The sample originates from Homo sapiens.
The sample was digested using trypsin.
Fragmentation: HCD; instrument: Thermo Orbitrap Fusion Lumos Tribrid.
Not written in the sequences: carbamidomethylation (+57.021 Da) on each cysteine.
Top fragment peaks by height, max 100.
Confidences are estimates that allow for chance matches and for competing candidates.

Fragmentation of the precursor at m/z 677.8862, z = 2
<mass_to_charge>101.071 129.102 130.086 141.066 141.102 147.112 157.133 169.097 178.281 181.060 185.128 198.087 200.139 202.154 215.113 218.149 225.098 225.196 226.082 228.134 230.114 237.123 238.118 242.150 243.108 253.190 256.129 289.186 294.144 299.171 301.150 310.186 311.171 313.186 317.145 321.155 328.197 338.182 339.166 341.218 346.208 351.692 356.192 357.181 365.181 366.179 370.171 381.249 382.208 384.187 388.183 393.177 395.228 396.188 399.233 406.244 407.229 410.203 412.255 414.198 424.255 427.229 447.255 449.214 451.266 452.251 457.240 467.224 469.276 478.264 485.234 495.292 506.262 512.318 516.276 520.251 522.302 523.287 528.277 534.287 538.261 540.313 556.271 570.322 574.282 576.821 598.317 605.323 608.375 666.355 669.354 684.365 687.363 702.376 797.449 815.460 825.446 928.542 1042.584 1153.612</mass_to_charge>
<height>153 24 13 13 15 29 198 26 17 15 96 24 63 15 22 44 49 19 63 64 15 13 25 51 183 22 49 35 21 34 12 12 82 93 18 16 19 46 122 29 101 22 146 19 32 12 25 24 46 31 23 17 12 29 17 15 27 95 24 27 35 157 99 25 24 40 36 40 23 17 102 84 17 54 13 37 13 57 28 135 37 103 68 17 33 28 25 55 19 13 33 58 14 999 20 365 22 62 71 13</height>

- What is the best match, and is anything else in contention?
  ALQNIIPASTGAAK
ID confidence: very high, 99%

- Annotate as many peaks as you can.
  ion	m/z
imm(Q)	101.071
y1-H2O	129.102
y1-NH3	130.086
internal-PA-CO	141.102
y1	147.112
a2	157.133
internal-PA	169.097
b2	185.128
y2-H2O	200.139
internal-QN-CO	215.113
y2	218.149
internal-NI	228.134
internal-TGA	230.114
internal-PAS-H2O	238.118
internal-LQ	242.150
internal-QN	243.108
internal-PAS	256.129
y3	289.186
internal-TGAA	301.150
b3	313.186
internal-ASTG	317.145
y4-H2O	328.197
internal-NII	341.218
y4	346.208
y8^2	351.692
internal-LQN	356.192
a4	399.233
b4-NH3	410.203
internal-PASTG	414.198
b4	427.229
y5	447.255
internal-LQNI	469.276
internal-PASTGA	485.234
a5	512.318
y6-H2O	516.276
b5-H2O	522.302
b5-NH3	523.287
y6	534.287
b5	540.313
y12-H2O^2	576.821
y7	605.323
y8-H2O	684.365
y8	702.376
y9-H2O	797.449
y9	815.460
y10	928.542
y11	1042.584
y12-NH3	1153.612

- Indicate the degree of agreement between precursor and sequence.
  The error is -2.8 ppm relative to the theoretical m/z of 677.8881.

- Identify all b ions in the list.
  b2, b3, b4 and b5.

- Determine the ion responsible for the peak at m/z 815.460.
  m/z 815.460 = y9; the last 9 residues (IPASTGAAK), charge 1+.

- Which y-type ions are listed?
  y1, y2, y3, y4, y5, y6, y7, y8, y9, y10 and y11.